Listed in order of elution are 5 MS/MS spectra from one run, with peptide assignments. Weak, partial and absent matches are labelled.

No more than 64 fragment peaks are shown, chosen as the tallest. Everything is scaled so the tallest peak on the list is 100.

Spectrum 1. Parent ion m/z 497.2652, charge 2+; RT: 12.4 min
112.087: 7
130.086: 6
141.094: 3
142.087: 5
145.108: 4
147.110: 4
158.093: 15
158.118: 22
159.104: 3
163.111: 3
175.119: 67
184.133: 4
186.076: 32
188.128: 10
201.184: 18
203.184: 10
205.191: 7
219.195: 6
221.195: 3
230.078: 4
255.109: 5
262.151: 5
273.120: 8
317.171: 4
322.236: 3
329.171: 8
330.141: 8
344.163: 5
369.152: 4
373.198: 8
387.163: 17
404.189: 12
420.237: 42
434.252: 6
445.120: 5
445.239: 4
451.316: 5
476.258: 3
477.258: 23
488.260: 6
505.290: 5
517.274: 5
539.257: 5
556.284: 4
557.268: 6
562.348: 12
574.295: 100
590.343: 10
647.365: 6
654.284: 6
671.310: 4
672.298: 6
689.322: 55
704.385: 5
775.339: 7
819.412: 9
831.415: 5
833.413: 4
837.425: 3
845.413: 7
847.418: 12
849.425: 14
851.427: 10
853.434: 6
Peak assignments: {"175.12": "y1 +R", "404.19": "y4 +GGD", "517.27": "y5 +L", "574.30": "y6 +G", "420.24": "b1 +[iTRAQ8plex]-D", "477.26": "b2 +G", "590.34": "b3 +L", "647.37": "b4 +G", "704.39": "b5 +G", "819.41": "b6 +D", "158.09": "y1-NH3", "273.12": "y2-NH3", "330.14": "y3-NH3", "387.16": "y4-NH3", "556.28": "y6-H2O", "557.27": "y6-NH3", "562.35": "a3", "488.26": "p-H2O^2+", "230.08": "int GGD", "112.09": "R-NH3 immonium"}
Assignment: [iTRAQ8plex]-DGLGGDR
Probability: 95%

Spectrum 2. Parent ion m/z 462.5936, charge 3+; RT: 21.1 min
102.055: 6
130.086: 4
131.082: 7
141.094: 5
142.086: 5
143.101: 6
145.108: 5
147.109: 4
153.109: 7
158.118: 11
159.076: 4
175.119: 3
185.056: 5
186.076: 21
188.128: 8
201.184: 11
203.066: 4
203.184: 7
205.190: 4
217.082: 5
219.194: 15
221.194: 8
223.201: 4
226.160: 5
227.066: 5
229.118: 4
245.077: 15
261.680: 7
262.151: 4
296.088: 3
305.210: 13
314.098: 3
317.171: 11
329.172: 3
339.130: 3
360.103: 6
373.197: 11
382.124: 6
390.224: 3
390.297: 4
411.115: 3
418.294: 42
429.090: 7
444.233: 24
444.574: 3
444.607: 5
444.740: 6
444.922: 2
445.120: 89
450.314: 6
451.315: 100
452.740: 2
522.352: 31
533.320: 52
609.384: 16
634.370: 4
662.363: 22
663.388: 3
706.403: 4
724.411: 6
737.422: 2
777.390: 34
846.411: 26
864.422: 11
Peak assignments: {"451.32": "y1 +K[iTRAQ8plex]", "226.16": "y1^2+", "522.35": "y2 +A", "261.68": "y2^2+", "609.38": "y3 +S", "724.41": "y4 +D", "418.29": "b1 +[iTRAQ8plex]-L", "533.32": "b2 +D", "662.36": "b3 +E", "777.39": "b4 +D", "864.42": "b5 +S", "706.40": "y4-H2O", "846.41": "b5-H2O", "390.30": "a1", "634.37": "a3", "131.08": "int SA-CO", "159.08": "int SA", "185.06": "int DS-H2O", "203.07": "int DS", "217.08": "int DE-CO", "227.07": "int DE-H2O", "245.08": "int DE", "360.10": "int DED", "102.06": "E immonium", "305.21": "tag ion"}
Assignment: [iTRAQ8plex]-LDEDSAK[iTRAQ8plex]
Probability: 90%

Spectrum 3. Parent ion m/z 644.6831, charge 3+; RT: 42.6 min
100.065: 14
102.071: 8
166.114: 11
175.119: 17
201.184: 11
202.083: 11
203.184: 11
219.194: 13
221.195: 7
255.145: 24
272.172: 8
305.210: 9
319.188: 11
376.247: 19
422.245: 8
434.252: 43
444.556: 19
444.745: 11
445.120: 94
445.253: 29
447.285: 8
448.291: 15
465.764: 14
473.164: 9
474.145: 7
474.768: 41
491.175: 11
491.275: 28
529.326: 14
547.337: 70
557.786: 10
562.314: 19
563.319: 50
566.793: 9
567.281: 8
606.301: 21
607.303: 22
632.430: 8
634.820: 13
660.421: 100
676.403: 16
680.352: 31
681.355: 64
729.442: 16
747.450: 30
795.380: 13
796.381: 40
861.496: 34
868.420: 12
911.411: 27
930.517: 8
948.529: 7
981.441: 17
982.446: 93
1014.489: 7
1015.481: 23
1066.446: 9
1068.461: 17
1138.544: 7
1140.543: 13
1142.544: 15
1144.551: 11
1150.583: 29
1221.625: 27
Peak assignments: nothing assigned
Assignment: no confident match

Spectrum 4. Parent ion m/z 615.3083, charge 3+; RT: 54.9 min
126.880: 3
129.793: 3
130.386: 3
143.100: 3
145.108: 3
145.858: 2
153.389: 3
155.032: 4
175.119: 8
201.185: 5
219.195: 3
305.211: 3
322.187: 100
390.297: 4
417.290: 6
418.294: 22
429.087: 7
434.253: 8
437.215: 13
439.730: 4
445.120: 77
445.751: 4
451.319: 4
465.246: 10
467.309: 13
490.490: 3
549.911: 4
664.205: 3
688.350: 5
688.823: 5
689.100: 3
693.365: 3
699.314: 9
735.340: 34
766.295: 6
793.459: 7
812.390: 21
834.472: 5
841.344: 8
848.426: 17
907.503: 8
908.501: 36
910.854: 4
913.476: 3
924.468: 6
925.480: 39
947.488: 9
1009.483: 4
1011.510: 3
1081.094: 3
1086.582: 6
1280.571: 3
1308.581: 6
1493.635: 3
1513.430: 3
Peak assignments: nothing assigned
Assignment: unassigned

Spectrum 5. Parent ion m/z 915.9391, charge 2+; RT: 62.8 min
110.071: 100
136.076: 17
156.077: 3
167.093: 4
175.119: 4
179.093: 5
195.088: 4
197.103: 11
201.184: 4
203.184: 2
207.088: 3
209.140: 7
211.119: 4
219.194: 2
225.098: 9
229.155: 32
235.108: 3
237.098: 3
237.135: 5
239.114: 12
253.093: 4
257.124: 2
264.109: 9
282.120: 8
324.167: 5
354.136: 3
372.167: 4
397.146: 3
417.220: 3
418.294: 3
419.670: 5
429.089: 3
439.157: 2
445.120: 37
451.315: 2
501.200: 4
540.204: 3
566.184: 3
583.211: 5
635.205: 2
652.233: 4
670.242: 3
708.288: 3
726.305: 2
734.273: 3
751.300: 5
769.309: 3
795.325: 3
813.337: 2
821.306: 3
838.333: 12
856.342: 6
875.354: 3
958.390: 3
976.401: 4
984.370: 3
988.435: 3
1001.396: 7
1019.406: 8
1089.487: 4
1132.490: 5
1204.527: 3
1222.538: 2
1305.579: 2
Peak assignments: nothing assigned
Assignment: not identified

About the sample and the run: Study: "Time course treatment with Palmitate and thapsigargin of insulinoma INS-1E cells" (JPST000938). The sample comes from Rattus rattus. Recorded for this sample: material: INS-1E insulinoma cells; strain: INS-1E. Enzyme used for proteolysis: trypsin. Which instrument and fragmentation? LTQ Orbitrap Velos and HCD.